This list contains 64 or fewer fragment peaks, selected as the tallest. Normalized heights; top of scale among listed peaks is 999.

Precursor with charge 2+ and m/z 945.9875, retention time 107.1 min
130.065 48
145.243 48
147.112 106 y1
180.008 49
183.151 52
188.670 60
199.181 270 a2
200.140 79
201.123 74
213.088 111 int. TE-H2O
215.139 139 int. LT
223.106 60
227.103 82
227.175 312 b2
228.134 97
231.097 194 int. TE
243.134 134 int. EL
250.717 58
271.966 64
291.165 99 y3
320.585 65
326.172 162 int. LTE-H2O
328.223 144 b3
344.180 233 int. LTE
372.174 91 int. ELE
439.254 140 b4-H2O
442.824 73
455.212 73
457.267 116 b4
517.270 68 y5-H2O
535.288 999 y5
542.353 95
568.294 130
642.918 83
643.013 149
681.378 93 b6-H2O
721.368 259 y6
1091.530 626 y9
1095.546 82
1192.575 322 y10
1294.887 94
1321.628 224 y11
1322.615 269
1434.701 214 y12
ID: LLTELETPSWWPFGSK (0.99)
PTMs: none
Theoretical neutral mass: 1889.9564 Da
Mass error: +2.2 ppm
Share of listed intensity explained: 73%
Protein: Synaptosomal-associated protein 47 (Snap47, Q8R570)
Protein positions: 167-182
Precursor neutral mass: 1889.960 Da
Order not fixed by the main ion series: P8-W10, P12-F13, G14-S15

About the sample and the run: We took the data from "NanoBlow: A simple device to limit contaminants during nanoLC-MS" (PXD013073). The sample was prepared from Mus musculus. Recorded for this sample: material: brain tryptic digest; dose: 100 ng peptide injected. Enzymatic digestion was performed using trypsin. Tandem mass spectra were obtained on Q Exactive by means of HCD fragmentation.